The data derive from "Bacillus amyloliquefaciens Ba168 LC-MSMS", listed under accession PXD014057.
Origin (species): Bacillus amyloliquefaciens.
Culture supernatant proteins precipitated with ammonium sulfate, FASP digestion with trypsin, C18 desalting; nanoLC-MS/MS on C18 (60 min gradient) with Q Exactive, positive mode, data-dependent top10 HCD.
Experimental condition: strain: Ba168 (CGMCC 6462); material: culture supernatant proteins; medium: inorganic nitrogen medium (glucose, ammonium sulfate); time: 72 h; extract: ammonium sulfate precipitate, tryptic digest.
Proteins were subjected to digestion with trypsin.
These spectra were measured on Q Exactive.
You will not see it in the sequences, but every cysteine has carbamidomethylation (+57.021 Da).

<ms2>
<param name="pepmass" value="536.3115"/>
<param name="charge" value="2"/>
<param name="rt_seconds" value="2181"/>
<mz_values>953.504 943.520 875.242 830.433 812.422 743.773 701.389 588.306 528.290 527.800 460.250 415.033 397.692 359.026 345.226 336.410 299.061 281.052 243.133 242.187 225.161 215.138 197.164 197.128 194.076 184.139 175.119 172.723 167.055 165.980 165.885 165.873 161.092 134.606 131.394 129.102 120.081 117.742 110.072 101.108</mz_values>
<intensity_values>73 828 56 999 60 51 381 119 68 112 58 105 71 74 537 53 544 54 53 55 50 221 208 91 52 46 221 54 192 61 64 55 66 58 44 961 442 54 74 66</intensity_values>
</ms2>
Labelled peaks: 175.119 -> y1 +R | 345.226 -> y3 +GI | 460.250 -> y4 +D | 588.306 -> y5 +Q | 701.389 -> y6 +L | 830.433 -> y7 +E | 943.520 -> y8 +L | 242.187 -> b2 +KL | 812.422 -> y7-H2O | 225.161 -> b2-NH3 | 101.108 -> a1 | 527.800 -> parent-NH3^2 | 215.138 -> internal-LE-CO | 243.133 -> internal-LE
Likeliest peptide: KLELQDGIR [99%]
Precursor error: +0.0 ppm; Share of listed intensity explained: 51%; Cleavages seen: 7 of 8; Neutral mass: 1070.608 Da; Order taken from the database: G7-I8